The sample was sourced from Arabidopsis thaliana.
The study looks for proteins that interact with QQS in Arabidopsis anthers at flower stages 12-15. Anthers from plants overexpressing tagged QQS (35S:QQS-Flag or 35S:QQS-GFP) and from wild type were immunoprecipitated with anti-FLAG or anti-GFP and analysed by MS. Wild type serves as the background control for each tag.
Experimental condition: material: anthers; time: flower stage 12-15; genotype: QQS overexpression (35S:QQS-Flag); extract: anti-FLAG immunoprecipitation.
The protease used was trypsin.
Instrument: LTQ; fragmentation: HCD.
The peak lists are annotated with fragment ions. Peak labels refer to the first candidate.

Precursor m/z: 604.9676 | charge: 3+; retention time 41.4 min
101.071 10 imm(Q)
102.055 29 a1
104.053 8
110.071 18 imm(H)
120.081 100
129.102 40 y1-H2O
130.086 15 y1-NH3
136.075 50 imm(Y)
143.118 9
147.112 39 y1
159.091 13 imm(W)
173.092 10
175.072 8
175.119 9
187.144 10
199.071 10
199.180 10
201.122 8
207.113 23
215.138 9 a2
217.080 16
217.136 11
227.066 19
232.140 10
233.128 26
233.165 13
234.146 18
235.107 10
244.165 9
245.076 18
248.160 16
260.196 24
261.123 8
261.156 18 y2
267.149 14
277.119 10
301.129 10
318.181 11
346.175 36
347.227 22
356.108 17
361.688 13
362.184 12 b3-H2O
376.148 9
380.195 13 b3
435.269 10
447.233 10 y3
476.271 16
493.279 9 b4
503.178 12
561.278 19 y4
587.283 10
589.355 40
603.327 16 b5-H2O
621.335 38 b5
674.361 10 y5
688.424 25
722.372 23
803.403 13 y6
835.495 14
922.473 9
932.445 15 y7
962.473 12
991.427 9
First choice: ELHLQPYEEINWNK (99%)
Modified residues: none
Elemental formula: C83H121N21O25
Share of listed intensity explained: 35%
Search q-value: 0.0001
Stretches of unproven order: E1-H3, P6-Y7
Further peaks fit a co-eluting peptide: EDEFVLELSK, 2+, precursor 604.80. Ions: 234.146 y2, 245.076 b2, 347.227 y3, 476.271 y4, 589.355 y5, 688.424 y6, 835.495 y7